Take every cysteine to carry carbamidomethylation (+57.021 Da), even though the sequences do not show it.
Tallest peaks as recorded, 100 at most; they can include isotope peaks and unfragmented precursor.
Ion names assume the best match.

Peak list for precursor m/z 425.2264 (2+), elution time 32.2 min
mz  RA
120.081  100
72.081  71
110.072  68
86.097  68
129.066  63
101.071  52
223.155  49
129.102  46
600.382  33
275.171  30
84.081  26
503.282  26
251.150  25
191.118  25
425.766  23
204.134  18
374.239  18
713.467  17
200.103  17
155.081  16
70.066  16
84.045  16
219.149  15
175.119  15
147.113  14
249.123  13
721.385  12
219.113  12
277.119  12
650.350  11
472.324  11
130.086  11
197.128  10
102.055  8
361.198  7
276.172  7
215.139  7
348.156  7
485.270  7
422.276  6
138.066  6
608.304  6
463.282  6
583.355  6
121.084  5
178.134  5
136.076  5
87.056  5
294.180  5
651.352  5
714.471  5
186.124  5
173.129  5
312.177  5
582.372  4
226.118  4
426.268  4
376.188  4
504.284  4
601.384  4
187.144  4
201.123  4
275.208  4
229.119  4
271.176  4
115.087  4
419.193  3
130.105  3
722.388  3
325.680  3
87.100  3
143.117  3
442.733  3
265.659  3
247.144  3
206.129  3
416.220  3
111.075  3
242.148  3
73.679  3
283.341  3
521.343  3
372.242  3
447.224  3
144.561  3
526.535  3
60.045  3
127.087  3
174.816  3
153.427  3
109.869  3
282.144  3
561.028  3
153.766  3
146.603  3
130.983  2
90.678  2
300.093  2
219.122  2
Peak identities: 147.113 [y1]; 204.134 [y2]; 275.171 [y3]; 374.239 [y4]; 503.282 [y5]; 650.350 [y6]; 325.680 [y6++]; 721.385 [y7]; 361.198 [y7++]; 129.066 [b2]; 200.103 [b3]; 129.102 [y1-H2O]; 130.086 [y1-NH3]; 186.124 [y2-H2O]; 485.270 [y5-H2O]; 101.071 [a2]; 416.220 [precursor-H2O++]; 191.118 [int(AF-CO)]; 201.123 [int(EV-CO)]; 219.113 [int(AF)]; 229.119 [int(EV)]; 249.123 [int(FE-CO)]; 277.119 [int(FE)]; 348.156 [int(AFE)]; 376.188 [int(FEV)]; 419.193 [int(AAFE)]; 447.224 [int(AFEV)]; 72.081 [imm(V)]; 84.045 [imm(E-H2O)]; 84.081 [imm(K-NH3)]; 102.055 [imm(E)]; 120.081 [imm(F)]; 121.084 [imm(F) iso1]; 130.105 [y1-H2O iso1]; 276.172 [y3 iso1]; 504.284 [y5 iso1]; 651.352 [y6 iso1]; 722.388 [y7 iso1]
Rank 1: GAAFEVAGK [99%]
Modified residues: none
Formula: C38H60N10O12
Calculated mass: 848.4392 Da
Mass error: -1.1 ppm
Explained intensity: 55%
Bond coverage: 7 of 8
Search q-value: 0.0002
Stretches of unproven order: G1-A2

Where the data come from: Material from Dicentrarchus labrax was analysed. Recorded for this sample: material: liver; time: 85 days of feeding. Digest: trypsin. Spectra from Q Exactive.